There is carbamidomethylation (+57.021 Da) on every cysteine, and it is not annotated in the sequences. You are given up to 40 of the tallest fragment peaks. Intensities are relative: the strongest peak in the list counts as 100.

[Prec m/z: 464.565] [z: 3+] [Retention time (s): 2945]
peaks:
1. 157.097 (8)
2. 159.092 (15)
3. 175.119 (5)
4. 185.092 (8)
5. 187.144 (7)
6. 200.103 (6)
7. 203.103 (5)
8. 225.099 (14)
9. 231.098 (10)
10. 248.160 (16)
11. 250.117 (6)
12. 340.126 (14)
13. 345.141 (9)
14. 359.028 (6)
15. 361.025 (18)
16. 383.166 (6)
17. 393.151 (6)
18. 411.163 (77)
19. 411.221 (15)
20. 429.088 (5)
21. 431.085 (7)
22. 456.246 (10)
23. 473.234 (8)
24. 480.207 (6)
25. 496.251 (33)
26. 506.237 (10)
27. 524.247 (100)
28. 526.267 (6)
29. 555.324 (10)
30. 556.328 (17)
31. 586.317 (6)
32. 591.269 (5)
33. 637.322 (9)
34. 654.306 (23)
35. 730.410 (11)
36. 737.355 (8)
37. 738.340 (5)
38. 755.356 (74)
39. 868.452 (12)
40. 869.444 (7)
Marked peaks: 248.160 [y2]; 411.221 [y3]; 654.306 [y5]; 755.356 [y6]; 868.452 [y7]; 225.099 [b2]; 340.126 [b3]; 411.163 [b4]; 524.247 [b5]; 637.322 [b6]; 737.355 [y6-H2O]; 738.340 [y6-NH3]; 393.151 [b4-H2O]; 506.237 [b5-H2O]; 383.166 [a4]; 496.251 [a5]; 203.103 [internal TE-CO]; 231.098 [internal TE]; 345.141 [internal TEN]
Top candidate: HSDAIITENYTK
Match probability: 0.99
PTMs: none
Chemical formula: C60H94N16O22
Monoisotopic mass: 1390.6729 Da
Protein match: Gamma-glutamyl phosphate reductase (proA, O67166)
Residues: 346-357
Protein's organism: Aquifex aeolicus
Neutral mass: 1390.673 Da

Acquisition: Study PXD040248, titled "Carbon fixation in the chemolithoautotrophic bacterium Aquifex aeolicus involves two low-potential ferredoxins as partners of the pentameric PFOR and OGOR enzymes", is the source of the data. The sample comes from Aquifex aeolicus. Recorded for this sample: strain: VF5; material: cells; medium: SME mineral medium with H2/CO2 and thiosulfate; time: late exponential phase; extract: soluble fraction. The proteins had been digested by trypsin. MS/MS on Q Exactive, fragmentation by HCD.